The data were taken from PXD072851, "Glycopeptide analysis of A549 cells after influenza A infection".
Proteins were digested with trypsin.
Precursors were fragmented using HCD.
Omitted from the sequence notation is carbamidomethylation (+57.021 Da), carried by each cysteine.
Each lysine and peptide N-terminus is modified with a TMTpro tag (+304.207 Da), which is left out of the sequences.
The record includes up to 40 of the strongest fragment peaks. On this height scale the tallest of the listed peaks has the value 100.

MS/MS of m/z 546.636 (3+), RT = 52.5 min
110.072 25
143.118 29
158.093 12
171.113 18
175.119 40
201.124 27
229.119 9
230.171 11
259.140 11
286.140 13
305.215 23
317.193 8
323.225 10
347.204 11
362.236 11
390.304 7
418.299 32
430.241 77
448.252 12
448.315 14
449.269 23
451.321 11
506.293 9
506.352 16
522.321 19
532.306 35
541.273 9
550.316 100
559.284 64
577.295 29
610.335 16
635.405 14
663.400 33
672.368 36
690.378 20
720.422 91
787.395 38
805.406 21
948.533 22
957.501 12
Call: GSTLGLDIETATR
Confidence: 0.80
Close rivals: SGTLGLDIETATR 0.10
Observed mass: 1636.886 Da
Ions assigned (first sequence): {"175.119": "y1+", "347.204": "y3+", "448.252": "y4+", "577.295": "y5+", "690.378": "y6+", "805.406": "y7+", "362.236": "b1+", "449.269": "b2+", "550.316": "b3+", "663.400": "b4+", "720.422": "b5+", "948.533": "b7+", "158.093": "y1-NH3+", "259.140": "y2-NH3+", "430.241": "y4-H2O+", "559.284": "y5-H2O+", "672.368": "y6-H2O+", "787.395": "y7-H2O+", "957.501": "y9-H2O+", "532.306": "b3-H2O+", "522.321": "a3+", "635.405": "a4+", "143.118": "int(LG-CO)", "171.113": "int(LG)", "201.124": "int(LD-CO)", "229.119": "int(LD)", "286.140": "int(GLD)", "305.215": "whole tag"}